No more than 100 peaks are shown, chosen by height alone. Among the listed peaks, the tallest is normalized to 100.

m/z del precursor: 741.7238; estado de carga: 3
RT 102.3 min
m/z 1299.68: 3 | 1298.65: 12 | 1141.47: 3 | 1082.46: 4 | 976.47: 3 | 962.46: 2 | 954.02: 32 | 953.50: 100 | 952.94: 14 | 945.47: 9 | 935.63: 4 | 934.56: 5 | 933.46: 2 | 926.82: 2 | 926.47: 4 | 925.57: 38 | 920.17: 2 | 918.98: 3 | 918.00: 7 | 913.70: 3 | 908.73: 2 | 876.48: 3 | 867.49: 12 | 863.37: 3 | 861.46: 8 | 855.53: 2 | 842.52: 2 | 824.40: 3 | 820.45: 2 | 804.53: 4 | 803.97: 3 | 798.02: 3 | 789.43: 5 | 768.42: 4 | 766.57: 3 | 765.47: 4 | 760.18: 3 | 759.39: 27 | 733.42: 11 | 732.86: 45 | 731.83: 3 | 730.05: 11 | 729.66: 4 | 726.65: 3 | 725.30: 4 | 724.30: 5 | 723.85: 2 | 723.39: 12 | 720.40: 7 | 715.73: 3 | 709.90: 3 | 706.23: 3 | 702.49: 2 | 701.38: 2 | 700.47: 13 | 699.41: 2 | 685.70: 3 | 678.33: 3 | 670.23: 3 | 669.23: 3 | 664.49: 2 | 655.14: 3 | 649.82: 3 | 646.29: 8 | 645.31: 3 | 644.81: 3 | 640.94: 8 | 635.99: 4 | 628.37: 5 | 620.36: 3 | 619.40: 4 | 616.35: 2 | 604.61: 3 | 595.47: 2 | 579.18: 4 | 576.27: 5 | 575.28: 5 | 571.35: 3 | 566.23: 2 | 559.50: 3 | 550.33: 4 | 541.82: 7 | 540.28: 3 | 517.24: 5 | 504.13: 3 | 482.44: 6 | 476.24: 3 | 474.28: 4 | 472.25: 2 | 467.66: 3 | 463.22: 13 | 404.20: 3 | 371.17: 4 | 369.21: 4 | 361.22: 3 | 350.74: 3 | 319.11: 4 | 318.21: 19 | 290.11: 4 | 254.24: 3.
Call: TTMPSQIPLLSEPQPIESVR, 0.90
PTMs: none; Formula: C97H163N25O32S; Monoisotopic mass: 2222.1617 Da; Explained intensity: 30%; Backbone bonds with an ion: 8 of 19; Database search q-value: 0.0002; Protein: RNA helicase (AB1Y20_002376, A0AB34JBI8); Location: 1136-1155; Protein's organism: Prymnesium parvum
Labelled peaks: y13 2+ = 732.86, y8 = 925.57, b7 = 759.39, y8 2+ = 463.22, y6 = 700.47, b12 = 1298.65, b16 2+ = 867.49, y17 2+ = 945.47, b6 = 646.29, y14 2+ = 789.43, y8 M+1 = 926.47, y3 = 361.22, b12 M+1 = 1299.68, y10 2+ = 571.35, y4-H2O = 472.25, y6 M+1 = 701.38

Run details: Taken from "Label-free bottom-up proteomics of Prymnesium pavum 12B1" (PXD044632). The biological source of the sample is Prymnesium parvum. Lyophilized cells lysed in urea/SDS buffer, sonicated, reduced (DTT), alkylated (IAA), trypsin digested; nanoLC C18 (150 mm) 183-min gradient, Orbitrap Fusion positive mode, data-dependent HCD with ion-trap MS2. Conditions of this sample: strain: 12B1; material: lyophilized cell pellet; extract: tryptic peptides (urea/SDS lysate). The protease here was trypsin. Instrument used: Orbitrap Fusion. Fragmentation used: CID. Fragment tolerance: 0.5 m/z.